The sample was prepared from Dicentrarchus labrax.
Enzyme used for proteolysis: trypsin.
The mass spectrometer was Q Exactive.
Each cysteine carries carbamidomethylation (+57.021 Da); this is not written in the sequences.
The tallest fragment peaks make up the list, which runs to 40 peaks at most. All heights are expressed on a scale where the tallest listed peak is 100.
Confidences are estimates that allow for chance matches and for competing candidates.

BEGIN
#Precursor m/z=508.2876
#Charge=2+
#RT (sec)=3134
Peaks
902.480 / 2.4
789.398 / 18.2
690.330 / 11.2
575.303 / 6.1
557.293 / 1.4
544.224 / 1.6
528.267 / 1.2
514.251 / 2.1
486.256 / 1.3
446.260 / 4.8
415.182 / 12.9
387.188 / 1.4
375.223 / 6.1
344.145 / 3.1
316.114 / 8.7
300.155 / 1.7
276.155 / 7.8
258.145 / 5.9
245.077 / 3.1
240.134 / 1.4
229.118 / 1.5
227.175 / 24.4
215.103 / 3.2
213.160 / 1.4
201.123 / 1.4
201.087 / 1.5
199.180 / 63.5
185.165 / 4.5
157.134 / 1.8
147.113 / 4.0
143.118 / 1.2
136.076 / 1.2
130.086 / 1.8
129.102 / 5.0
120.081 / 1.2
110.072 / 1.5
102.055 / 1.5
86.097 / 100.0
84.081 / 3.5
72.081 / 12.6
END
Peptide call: LLVDEAVEK
Confidence: 0.99
Other contenders: none
Mods: none | Chemical formula: C45H78N10O16 | Error: +0.9 ppm | Matched intensity: 95% | Bonds covered: 8 of 8 | Taxon: Dicentrarchus labrax | Observed mass: 1014.561 Da
Matched peaks:
imm(V)	72.081
imm(K-NH3)	84.081
imm(L/I)	86.097
imm(E)	102.055
y1-H2O	129.102
y1-NH3	130.086
y1	147.113
LV-CO internal	185.165
a2	199.180
EA internal	201.087
VE-CO internal	201.123
LV internal	213.160
VD internal	215.103
b2	227.175
VE internal	229.118
DE internal	245.077
y2-H2O	258.145
y2	276.155
EAV internal	300.155
DEA internal	316.114
VDE internal	344.145
y3	375.223
VDEA internal	415.182
y4	446.260
y5-H2O	557.293
y5	575.303
y6	690.330
y7	789.398
y8	902.480